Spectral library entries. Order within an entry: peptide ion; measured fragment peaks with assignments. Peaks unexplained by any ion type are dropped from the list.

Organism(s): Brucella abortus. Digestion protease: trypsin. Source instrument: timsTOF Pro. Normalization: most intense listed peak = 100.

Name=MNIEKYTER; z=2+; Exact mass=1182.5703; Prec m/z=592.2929
m/e;RA %;Ion
218.097;4;a2
229.068;5;b2-NH3
246.090;17;b2
342.144;4;b3-NH3
357.176;3;NIE internal
359.181;6;b3
404.204;2;y6-H2O(2+)
405.209;6;y3
469.750;2;y7(2+)
517.767;3;y8-H2O(2+)
551.250;2;y4-NH3
568.274;22;y4
583.288;8;prec-H2O(2+)
583.776;3;prec-NH3(2+)
696.364;23;y5
807.391;5;y6-H2O
808.383;4;y6-NH3
825.408;37;y6
938.486;16;y7
1052.539;34;y8
1183.578;100;prec
//
Est. probability: 99%

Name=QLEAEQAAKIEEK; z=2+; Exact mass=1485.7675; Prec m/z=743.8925
m/e;RA %;Ion
242.152;2;b2
276.158;7;y2
353.180;4;b3-H2O
354.165;5;b3-NH3
371.195;5;b3
387.186;8;y3-H2O
405.198;7;y3
424.218;2;b4-H2O
425.206;6;b4-NH3
450.253;2;y8-NH3(2+)
514.275;3;y9-H2O(2+)
518.286;11;y4
553.253;3;b5-H2O
558.806;9;y10(2+)
571.275;2;b5
623.319;4;y11(2+)
646.377;15;y5
682.303;2;b6-NH3
699.337;3;b6
717.414;12;y6
753.335;4;b7-NH3
770.435;3;y7-H2O
788.448;19;y7
824.375;5;b8-NH3
898.505;3;y8-H2O
899.473;3;y8-NH3
916.511;15;y8
1045.562;11;y9
1082.580;3;b10
1116.589;18;y10
1211.626;3;b11
1227.611;4;y11-H2O
1245.625;11;y11
1340.664;6;b12
1486.779;100;prec
//
Est. probability: 99%

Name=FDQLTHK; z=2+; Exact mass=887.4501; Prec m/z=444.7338
m/e;RA %;Ion
239.113;7;TH internal
244.093;7;DQ internal
263.101;5;b2
266.164;12;y2-H2O
284.171;31;y2
305.174;16;y5-NH3(2+)
367.212;6;y3-H2O
385.223;13;y3
391.163;10;b3
480.256;6;QLTH internal
498.305;43;y4
608.350;18;y5-H2O
609.336;38;y5-NH3
626.363;57;y5
724.364;7;y6-NH3
741.389;100;y6
//
Est. probability: 99%

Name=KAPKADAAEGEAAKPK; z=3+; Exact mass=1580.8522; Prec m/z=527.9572
m/e;RA %;Ion
244.163;47;y2
258.106;17;ADA internal
280.168;14;b3-NH3
297.189;20;b3
313.185;14;y6-H2O(2+)
329.144;20;ADAA internal
341.700;28;b7(2+)
372.257;23;y3
443.301;72;y4
470.251;12;b10(2+)
514.338;75;y5
521.954;42;prec-H2O(3+)
554.294;47;PKADAA internal
561.777;12;b12-NH3(2+)
643.376;43;y6
669.857;22;b14(2+)
682.381;16;b7
682.862;12;y14-H2O(2+)
691.865;26;y14(2+)
692.368;34;y14(2+) iso1
700.395;100;y7
718.866;15;y15-NH3(2+)
725.424;19;a8
753.422;31;b8
811.438;41;y8-H2O
829.438;56;y8
1068.516;21;b11
1086.536;16;y11
1139.561;17;b12
1581.860;100;prec
//
Est. probability: 99%